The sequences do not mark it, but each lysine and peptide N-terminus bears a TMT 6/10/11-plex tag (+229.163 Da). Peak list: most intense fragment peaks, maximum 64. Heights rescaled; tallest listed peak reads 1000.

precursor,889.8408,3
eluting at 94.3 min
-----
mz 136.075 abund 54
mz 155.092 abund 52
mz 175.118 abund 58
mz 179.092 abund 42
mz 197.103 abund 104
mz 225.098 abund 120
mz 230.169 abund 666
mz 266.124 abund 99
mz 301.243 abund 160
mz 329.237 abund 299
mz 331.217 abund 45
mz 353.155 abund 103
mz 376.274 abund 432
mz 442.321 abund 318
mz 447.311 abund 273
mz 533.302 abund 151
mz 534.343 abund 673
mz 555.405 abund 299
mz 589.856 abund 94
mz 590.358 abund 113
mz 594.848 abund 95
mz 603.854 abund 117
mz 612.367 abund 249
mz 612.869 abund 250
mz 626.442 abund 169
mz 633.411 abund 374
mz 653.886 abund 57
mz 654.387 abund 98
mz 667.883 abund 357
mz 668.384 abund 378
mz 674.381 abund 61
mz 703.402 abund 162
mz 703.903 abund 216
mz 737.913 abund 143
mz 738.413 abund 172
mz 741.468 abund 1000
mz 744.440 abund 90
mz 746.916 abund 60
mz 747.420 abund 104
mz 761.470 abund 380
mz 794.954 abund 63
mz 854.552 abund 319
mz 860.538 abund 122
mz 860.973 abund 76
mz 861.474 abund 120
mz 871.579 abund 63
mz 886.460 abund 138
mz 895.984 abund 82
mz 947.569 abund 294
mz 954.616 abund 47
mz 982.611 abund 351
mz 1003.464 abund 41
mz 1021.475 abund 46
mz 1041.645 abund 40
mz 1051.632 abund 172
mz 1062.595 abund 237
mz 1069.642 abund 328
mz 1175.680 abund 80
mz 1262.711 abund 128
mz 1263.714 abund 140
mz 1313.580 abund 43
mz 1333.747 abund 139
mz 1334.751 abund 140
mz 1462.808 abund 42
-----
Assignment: VLLADLQSHQASIDSVQVSAK - 0.99
Modified residues: only the fixed ones
Chemical formula: C111[13C]8H201N29[15N]2O37
Calculated mass: 2666.5009 Da
Precursor error: -0.1 ppm
Bond coverage: 20 of 20
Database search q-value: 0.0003
Organism: Drosophila melanogaster
Neutral mass: 2666.501 Da
Residues the ladder does not order: none
Peak labels: 197.103: internal SH-CO; 225.098: internal SH; 230.169: whole tag; 266.124: internal HQ; 301.243: a1; 329.237: b1; 353.155: internal QSH; 376.274: y1; 442.321: b2; 447.311: y2; 534.343: y3; 555.405: b3; 594.848: b9-H2O^2+; 603.854: b9^2+; 626.442: b4; 633.411: y4; 667.883: b10^2+; 668.384: b10^2+ iso1; 703.402: b11^2+; 703.903: b11^2+ iso1; 737.913: b12-H2O^2+; 738.413: b12-H2O^2+ iso1; 741.468: b5; 744.440: y5-NH3; 746.916: b12^2+; 747.420: b12^2+ iso1; 761.470: y5; 854.552: b6; 860.538: y6; 860.973: b14^2+; 861.474: b14^2+ iso1; 947.569: y7; 954.616: a7; 982.611: b7; 1041.645: a8; 1051.632: b8-H2O; 1062.595: y8; 1069.642: b8; 1175.680: y9; 1262.711: y10; 1263.714: y10 iso1; 1333.747: y11; 1334.751: b10
Further peaks fit a co-eluting peptide: WSTDGSGTYEIEEVPDVELGTR/3 at m/z 890.43, with 175.118: y1; 674.381: y6; 886.460: y8; 1021.475: b8; 1313.580: b10

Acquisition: The sample was obtained from Drosophila melanogaster. Sample details: run type: fraction series; strain: w1118; material: thorax (skeletal muscle), male; mixed conditions: age 1 week and 8 weeks; fraction: 4. Cleavage enzyme: trypsin. Spectra were acquired by HCD fragmentation; the instrument was Orbitrap Fusion.